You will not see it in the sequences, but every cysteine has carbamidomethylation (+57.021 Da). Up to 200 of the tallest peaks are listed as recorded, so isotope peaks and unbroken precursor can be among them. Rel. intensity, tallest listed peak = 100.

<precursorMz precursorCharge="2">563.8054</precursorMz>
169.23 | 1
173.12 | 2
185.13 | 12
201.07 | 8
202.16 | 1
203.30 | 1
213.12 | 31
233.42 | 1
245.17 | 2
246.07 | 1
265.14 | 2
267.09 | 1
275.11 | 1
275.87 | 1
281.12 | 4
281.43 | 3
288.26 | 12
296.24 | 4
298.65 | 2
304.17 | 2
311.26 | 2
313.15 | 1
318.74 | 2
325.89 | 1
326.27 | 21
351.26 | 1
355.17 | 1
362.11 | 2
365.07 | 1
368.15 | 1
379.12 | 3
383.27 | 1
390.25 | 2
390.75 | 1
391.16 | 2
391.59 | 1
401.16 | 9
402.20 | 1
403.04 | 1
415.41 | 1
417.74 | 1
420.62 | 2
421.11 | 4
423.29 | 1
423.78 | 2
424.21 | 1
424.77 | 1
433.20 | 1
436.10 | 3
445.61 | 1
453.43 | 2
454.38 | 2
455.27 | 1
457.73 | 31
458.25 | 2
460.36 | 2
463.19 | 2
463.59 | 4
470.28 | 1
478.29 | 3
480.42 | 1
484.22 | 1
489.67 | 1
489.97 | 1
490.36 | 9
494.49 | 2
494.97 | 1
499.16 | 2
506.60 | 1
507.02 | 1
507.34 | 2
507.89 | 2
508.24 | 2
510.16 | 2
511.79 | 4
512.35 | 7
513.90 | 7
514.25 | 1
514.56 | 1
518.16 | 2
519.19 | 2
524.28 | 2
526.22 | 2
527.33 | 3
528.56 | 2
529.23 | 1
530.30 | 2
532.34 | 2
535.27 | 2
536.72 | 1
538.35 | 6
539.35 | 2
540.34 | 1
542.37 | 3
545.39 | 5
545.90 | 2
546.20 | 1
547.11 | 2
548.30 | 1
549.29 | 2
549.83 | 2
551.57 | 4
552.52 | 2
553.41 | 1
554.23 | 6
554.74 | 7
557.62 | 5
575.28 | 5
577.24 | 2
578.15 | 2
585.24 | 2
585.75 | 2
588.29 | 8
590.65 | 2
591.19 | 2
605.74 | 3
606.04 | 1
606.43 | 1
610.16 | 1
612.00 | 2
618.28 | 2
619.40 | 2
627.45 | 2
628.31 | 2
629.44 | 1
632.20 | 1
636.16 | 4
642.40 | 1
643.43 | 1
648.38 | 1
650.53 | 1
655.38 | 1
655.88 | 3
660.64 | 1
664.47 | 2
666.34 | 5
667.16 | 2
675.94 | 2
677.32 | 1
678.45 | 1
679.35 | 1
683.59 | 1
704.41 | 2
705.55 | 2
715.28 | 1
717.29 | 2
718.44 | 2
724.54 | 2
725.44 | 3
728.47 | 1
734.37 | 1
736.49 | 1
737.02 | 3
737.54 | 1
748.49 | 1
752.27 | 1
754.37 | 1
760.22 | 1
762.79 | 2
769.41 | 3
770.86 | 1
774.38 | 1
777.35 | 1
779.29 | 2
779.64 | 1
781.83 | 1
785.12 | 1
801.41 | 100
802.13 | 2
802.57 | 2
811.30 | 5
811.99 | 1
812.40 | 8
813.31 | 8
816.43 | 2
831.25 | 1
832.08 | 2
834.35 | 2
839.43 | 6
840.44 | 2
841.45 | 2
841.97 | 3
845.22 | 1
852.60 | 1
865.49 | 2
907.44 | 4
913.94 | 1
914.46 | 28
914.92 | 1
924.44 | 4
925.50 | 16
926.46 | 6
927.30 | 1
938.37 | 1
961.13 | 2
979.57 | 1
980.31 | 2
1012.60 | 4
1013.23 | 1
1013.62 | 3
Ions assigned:
y2+ +LR: 288.26
y5+ +GDD: 575.28
y6+ +E: 704.41
y7+ +P: 801.41
y7++: 401.16
y8+ +L: 914.46
y8++: 457.73
b2+ +IV: 213.12
b3+ +L: 326.27
b8+: 839.43
a2+: 185.13
b8+ isotope: 840.44
Plausible peptides: {"IVLPEGDDLR": "very strong, 99%"}
Mods: none
Chemical formula: C49H83N13O17
Monoisotopic mass: 1125.6030 Da
Precursor error: -6.0 ppm
Backbone bonds with an ion: 5 of 9
Protein's organism: Prymnesium parvum

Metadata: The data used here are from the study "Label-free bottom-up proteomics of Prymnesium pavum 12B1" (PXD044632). Derived from Prymnesium parvum. The sample: strain: 12B1; material: lyophilized cell pellet; extract: tryptic peptides (urea/SDS lysate). Peptides were generated by digestion with trypsin. Acquired on Orbitrap Fusion with CID. MS2 resolution: low (0.5 m/z tolerance).